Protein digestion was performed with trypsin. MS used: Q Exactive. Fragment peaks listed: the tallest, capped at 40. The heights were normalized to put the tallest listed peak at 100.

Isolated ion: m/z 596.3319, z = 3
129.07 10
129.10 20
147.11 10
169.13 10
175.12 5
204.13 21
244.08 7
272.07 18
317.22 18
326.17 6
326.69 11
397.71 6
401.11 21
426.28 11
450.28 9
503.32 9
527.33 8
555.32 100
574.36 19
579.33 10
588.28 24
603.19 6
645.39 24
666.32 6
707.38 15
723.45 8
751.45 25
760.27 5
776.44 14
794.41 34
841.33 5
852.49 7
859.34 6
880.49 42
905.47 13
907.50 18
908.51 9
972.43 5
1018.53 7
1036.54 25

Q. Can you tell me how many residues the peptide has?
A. Number of residues: 15.

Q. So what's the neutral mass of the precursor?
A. The value is 1785.974 Da, the product of (m/z − 1.00728) and 3.

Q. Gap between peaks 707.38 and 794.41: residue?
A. A difference of 87.03 is observed; it matches serine (S), residue mass 87.03.

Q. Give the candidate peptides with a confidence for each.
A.
* RVVAEPVELSQEFRK (confidence 99%)

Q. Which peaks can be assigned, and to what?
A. b5 (555.32); b8 (880.49); y6 (794.41); y8 (1036.54); b7 (751.45); y1-H2O (129.10); y7 (907.50); y5 (707.38); b6++ (326.69); b4 (426.28); y1 (147.11); y4 (579.33); y3 (450.28); a5 (527.33); a7 (723.45); a8 (852.49); y8-H2O (1018.53); int(EPV) (326.17); y6++ (397.71)

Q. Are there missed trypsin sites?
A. 2 in total, after R1 and R14.

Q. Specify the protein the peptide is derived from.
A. NADH dehydrogenase [ubiquinone] iron-sulfur protein 3, mitochondrial (A0A8P4GGV7), residues 213 to 227; it is shared, with other genes numbering 1.